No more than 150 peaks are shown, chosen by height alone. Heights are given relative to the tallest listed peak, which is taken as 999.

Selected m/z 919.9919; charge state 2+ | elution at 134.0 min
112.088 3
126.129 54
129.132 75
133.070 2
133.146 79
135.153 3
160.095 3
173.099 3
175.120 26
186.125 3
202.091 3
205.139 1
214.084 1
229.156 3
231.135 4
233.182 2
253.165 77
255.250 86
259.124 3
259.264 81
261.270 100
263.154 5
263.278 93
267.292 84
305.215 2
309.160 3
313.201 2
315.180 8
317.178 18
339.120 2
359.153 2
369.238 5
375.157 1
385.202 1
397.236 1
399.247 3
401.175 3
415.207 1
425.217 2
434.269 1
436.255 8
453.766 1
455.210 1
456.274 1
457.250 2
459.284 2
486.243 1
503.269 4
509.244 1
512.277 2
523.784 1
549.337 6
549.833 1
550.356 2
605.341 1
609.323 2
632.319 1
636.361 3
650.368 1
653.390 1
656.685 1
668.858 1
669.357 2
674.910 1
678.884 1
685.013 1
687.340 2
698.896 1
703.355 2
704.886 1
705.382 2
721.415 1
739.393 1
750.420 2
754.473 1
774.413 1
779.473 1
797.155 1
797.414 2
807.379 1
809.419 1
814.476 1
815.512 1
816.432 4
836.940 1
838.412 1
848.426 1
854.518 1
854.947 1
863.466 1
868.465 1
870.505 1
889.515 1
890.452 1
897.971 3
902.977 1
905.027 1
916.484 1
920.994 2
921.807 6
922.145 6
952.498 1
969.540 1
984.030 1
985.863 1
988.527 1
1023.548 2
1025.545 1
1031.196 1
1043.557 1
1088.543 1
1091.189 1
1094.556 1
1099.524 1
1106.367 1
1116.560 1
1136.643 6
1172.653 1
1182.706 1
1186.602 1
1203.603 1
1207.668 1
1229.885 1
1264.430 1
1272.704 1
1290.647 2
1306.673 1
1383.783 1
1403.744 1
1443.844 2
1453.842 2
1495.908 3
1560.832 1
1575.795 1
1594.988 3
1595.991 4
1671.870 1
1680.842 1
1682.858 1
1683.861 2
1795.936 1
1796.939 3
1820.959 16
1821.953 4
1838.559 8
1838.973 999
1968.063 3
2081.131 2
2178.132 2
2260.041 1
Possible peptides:
1. [TMTpro]-MLSNTTAIAEAWAR | 60%
Matched peaks: y1 at 175.120, y4 at 503.269, y5 at 632.319, y6 at 703.355, y7 at 816.432, y9 at 988.527, y11 at 1203.603, y12 at 1290.647, y13 at 1403.744, b1 at 436.255, b2 at 549.337, b3 at 636.361, b4 at 750.420, b6 at 952.498, b7 at 1023.548, b8 at 1136.643, b9 at 1207.668, y3-17 at 415.207, y4-17 at 486.243, y11-17 at 1186.602, b12-18 at 1575.795, precursor at 1838.973, immonium R-17 at 112.088, whole tag at 305.215, reporter at 126.129, reporter at 129.132, reporter at 133.146, reporter at 135.153

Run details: The sample derives from Cricetulus griseus. Sample conditions: run type: fraction series; strain: CHO-K1 GS; material: cells; extract: tryptic peptides, high pH reversed-phase fraction; fraction: fraction 4. Proteins were proteolysed with trypsin. The data come from timsTOF Pro.